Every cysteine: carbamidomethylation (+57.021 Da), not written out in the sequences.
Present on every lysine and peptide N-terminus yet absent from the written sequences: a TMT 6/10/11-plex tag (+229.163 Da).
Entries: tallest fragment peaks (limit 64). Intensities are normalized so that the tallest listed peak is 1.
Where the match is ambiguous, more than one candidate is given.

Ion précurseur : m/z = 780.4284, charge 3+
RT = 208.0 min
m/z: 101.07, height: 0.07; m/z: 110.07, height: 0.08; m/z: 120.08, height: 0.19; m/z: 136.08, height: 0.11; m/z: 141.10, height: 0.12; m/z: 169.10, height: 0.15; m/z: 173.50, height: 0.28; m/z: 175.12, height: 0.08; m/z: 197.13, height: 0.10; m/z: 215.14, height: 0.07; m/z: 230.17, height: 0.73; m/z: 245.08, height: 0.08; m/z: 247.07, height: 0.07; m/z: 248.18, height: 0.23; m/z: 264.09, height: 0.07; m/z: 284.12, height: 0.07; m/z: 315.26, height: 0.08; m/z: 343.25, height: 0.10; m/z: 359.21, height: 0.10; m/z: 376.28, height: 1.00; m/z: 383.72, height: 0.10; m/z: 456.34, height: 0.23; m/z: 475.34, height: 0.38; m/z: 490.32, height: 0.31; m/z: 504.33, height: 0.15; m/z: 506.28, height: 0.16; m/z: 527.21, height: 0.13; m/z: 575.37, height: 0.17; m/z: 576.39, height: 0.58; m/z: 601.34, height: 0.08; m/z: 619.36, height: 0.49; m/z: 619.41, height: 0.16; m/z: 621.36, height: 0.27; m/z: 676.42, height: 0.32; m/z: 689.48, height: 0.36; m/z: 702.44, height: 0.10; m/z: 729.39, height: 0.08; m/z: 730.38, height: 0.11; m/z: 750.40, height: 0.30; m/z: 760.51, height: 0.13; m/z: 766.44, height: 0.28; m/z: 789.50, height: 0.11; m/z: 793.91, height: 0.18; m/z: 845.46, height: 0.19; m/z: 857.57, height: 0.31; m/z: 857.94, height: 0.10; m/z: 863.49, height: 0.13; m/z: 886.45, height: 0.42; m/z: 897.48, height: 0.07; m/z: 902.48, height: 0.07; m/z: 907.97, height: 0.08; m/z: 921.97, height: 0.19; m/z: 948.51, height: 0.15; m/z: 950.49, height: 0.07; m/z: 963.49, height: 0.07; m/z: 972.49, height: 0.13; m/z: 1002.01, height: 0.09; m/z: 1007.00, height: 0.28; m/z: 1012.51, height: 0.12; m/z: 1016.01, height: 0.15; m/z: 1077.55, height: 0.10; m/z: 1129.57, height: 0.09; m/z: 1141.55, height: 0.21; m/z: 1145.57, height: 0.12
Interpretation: ILYM(ox)MDEINNPALTVK
ID confidence: confident
Other candidates: none close
Mods: oxidation on M4
Elemental formula: C99[13C]8H177N21[15N]2O30S2
Calculated mass: 2338.2682 Da
Mass error: -2.1 ppm
Matched peaks: y1 (376.28), y2 (475.34), y3 (576.39), y4 (689.48), y5 (760.51), y6 (857.57), b1 (343.25), b2 (456.34), b4 (766.44), b5 (897.48), b6 (1012.51), b7 (1141.55), b4-64 (702.44), b6-64 (948.51), b7-64 (1077.55), a1 (315.26), imm(Y) (136.08), tag ion (230.17)
Likely also present: EFLPEGQDVSAFITAQK [z=3] - y2 (504.33), b2 (506.28), y3 (575.37), b3 (619.36), y4 (676.42), y5 (789.50), b5 (845.46), b6 (902.48), b8 (1145.57)

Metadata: Sampled organism(s): Sus scrofa domesticus. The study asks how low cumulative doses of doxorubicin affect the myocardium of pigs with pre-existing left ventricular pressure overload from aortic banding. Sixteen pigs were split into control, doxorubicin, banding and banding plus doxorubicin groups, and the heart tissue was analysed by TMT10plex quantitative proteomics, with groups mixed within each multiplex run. Sample details: strain: Large White; material: myocardial tissue. Proteins were proteolysed with trypsin. Acquired on Orbitrap Fusion with HCD.